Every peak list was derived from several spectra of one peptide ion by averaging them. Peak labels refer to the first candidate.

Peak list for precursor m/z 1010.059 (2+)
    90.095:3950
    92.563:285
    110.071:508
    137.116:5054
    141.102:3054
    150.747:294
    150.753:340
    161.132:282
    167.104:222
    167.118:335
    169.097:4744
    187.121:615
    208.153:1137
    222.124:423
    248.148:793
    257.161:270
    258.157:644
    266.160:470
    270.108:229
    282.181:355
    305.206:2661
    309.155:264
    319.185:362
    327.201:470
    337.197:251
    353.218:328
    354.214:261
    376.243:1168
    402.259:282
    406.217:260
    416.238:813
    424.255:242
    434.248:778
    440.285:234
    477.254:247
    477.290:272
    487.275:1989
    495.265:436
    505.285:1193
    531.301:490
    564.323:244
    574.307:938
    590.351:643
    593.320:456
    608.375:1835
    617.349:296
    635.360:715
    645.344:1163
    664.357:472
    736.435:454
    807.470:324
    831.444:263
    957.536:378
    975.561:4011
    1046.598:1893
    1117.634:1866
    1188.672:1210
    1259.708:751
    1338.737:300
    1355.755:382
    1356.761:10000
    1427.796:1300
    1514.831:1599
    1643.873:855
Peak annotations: {"327.201": "y3", "440.285": "y4", "608.375": "y6", "736.435": "y7", "807.470": "y8", "975.561": "y10", "1046.598": "y11", "1117.634": "y12", "1188.672": "y13", "1259.708": "y14", "1356.761": "y15", "1427.796": "y16", "1514.831": "y17", "1643.873": "y18", "169.097": "b2", "376.243": "b4", "505.285": "b5", "831.444": "b9", "167.118": "y1-H2O", "222.124": "b3-H2O", "574.307": "b6-H2O", "645.344": "b7-H2O", "141.102": "a2", "477.290": "a5", "208.153": "AK(+8.01) internal", "248.148": "K(+8.01)E-H2O internal", "266.160": "K(+8.01)E internal", "282.181": "PAL internal", "305.206": "PAK(+8.01) internal", "319.185": "AK(+8.01)E-H2O internal", "337.197": "AK(+8.01)E internal", "353.218": "PALA internal", "424.255": "PALAA internal", "434.248": "PAK(+8.01)E internal"}
Suggested sequence: APAK(+8.01)ESAPAAAAPAAQPALAAR(+10.01)
Estimated probability: 99%
Modifications: a heavy SILAC label on K4 and a heavy SILAC label on R22 | Theoretical neutral mass: 2018.1028 Da | Intensity explained: 69% | Cleavages seen: 15 of 21 | From protein: Dihydrolipoyllysine-residue succinyltransferase component of 2-oxoglutarate dehydrogenase complex (sucB, P0AFG6) | Protein positions: 153-174 | Species: Escherichia coli

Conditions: The sample material stems from Escherichia coli. Fragmented by HCD.